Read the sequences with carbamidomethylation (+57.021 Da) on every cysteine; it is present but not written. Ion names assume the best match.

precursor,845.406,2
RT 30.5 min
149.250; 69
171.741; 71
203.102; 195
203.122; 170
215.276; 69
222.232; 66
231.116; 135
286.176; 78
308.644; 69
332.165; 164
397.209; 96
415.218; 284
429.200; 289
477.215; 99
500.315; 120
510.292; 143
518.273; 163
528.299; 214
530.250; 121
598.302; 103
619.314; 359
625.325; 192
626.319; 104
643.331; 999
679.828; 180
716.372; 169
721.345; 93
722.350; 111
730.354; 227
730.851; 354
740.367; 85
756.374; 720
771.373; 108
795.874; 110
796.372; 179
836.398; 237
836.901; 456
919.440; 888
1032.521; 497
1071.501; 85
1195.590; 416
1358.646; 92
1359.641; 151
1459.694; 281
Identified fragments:
- 919.440: y8
- 756.374: y7
- 1032.521: y9
- 836.901: parent-17^2
- 1195.590: y10
- 619.314: y6
- 730.851: y12^2 M+1
- 1459.694: y12
- 836.398: parent-18^2
- 730.354: y12^2
- 203.102: internal TT
- 679.828: y11^2
- 796.372: y13^2 M+1
- 203.122: a2
- 332.165: b3
- 518.273: y5
- 1359.641: y11 M+1
- 231.116: b2
- 795.874: y13^2
- 771.373: b6
- 598.302: y10^2
- 477.215: b4-18
- 721.345: y12-18^2
- 1358.646: y11
- 1071.501: b8
ID: VMTYYLYHTTNAGR (confidence 0.99)
Calculated monoisotopic mass: 1688.7981 Da
Intensity explained: 66%
Bonds covered: 9 of 13
Neutral mass: 1688.797 Da
Order not fixed by the main ion series: T10-R14

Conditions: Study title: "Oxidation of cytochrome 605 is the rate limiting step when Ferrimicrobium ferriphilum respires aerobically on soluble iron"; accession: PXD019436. Sample origin: Ferrimicrobium acidiphilum DSM 19497. The sample: strain: DSM 19497; material: cells. Proteins were digested with trypsin. Acquisition: HCD on Orbitrap Fusion.